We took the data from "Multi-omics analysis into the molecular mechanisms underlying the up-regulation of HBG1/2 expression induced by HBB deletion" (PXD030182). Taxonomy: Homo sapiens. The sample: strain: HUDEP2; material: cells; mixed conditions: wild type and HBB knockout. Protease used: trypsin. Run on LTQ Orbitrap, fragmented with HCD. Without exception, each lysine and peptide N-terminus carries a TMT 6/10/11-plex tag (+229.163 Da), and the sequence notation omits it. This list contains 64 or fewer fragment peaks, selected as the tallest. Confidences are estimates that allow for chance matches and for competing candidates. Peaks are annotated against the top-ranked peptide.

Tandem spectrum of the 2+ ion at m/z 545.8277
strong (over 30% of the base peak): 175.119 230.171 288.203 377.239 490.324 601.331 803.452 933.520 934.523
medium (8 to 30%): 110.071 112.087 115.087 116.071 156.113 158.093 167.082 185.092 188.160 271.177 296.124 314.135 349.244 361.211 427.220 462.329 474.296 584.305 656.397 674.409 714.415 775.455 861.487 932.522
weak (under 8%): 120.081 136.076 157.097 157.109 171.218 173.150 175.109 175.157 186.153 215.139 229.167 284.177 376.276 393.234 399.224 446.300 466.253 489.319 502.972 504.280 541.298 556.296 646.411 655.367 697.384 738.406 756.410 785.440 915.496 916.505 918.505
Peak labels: y1 = 175.119; y2 = 288.203; y4 = 504.280; y5 = 601.331; y6 = 714.415; b1 = 377.239; b2 = 490.324; b4 = 674.409; b5 = 803.452; y1-H2O = 157.109; y1-NH3 = 158.093; y2-NH3 = 271.177; y5-NH3 = 584.305; y6-NH3 = 697.384; b4-H2O = 656.397; b5-H2O = 785.440; a1 = 349.244; a2 = 462.329; a4 = 646.411; a5 = 775.455; internal PS-CO = 157.097; internal PS-H2O = 167.082; internal PS = 185.092; internal PSE-H2O = 296.124; internal PSE = 314.135; internal LPSE = 427.220; immonium R-NH3 = 112.087; immonium F = 120.081; cleaved tag = 230.171
Hits:
1) FLPSELR (prob. 0.99)
Mods: only the fixed ones | Calculated mass: 1089.6385 Da | Error: +2.1 ppm | Bonds covered: 6 of 6 | From protein: Talin-1 (TLN1, Q9Y490) | Position in protein: 2532-2538 | Measured neutral mass: 1089.641 Da | Order not fixed by the main ion series: none